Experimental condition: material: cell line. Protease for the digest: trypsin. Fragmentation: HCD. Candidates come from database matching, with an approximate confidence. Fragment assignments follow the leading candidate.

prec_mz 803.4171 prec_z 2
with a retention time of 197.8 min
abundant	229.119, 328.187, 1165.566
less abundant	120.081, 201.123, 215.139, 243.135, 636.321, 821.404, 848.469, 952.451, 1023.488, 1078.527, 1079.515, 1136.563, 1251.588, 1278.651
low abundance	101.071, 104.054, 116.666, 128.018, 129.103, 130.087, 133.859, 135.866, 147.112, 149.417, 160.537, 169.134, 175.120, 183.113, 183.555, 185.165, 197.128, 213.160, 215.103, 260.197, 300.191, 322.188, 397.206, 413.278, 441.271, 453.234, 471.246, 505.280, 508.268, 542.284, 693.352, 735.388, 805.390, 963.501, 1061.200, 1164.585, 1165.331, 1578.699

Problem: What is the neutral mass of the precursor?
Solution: 1604.820 Da, which is the difference m/z − 1.00728 multiplied by 2.

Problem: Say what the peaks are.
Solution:
m/z 147.11: y1
m/z 260.20: y2
m/z 505.28: y4
m/z 636.32: y5
m/z 735.39: y6
m/z 848.47: y7
m/z 963.50: y8
m/z 1078.53: y9
m/z 1165.57: y10
m/z 1278.65: y11
m/z 229.12: b2
m/z 328.19: b3
m/z 441.27: b4
m/z 129.10: y1-18
m/z 130.09: y1-17
m/z 201.12: a2
m/z 300.19: a3
m/z 413.28: a4
m/z 185.17: int VL-28
m/z 213.16: int VL
m/z 215.10: int DV
m/z 104.05: imm. M

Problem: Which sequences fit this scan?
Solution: LDVLSN[Deamidated]DLVMNMLK
Reliability: 99%

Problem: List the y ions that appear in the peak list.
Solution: y1, y2, y4, y5, y6, y7, y8, y9, y10 and y11.

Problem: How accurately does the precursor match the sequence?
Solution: Referenced to the computed m/z of 803.4150, the error is +2.7 ppm.